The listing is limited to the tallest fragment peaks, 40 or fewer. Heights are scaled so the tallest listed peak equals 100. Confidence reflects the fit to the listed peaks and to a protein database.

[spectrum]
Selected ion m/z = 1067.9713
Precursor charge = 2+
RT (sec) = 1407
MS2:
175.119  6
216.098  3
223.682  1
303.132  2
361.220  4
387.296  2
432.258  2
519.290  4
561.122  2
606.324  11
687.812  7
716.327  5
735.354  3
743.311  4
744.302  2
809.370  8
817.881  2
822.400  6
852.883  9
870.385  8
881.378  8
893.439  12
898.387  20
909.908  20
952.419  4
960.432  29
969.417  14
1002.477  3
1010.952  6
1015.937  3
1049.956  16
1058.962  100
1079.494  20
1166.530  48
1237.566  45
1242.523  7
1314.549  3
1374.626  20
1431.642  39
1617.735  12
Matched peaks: 175.119 (y1+), 216.098 (b2+), 303.132 (int. TGGS), 361.220 (y3+), 432.258 (y4+), 519.290 (y5+), 606.324 (y6+), 687.812 (y14++), 716.327 (y15++), 735.354 (y7+), 743.311 (b8-H2O+), 744.302 (b8-NH3+), 809.370 (y16++), 822.400 (y8+), 852.883 (y17++), 870.385 (a9+), 881.378 (y18++), 893.439 (y9+), 898.387 (b9+), 909.908 (y19++), 960.432 (y20++), 969.417 (b10+), 1010.952 (y21++), 1058.962 (prec-H2O++), 1079.494 (y11+), 1166.530 (y12+), 1237.566 (y13+), 1242.523 (b13+), 1374.626 (y14+), 1431.642 (y15+), 1617.735 (y16+)
Sequence: NTTGGSWGHASGEASESSASVR
Confidence: very strong, 99%
Alternatives: n/a
Modified residues: none
Molecular formula: C85H131N29O36
Calculated monoisotopic mass: 2133.9312 Da
Precursor error: -1.5 ppm
Intensity explained: 93%
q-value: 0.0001
Observed mass: 2133.928 Da

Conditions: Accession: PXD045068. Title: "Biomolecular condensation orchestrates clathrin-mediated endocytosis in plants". Organism: Arabidopsis thaliana. Digestion enzyme: trypsin. Acquisition was done on Q Exactive.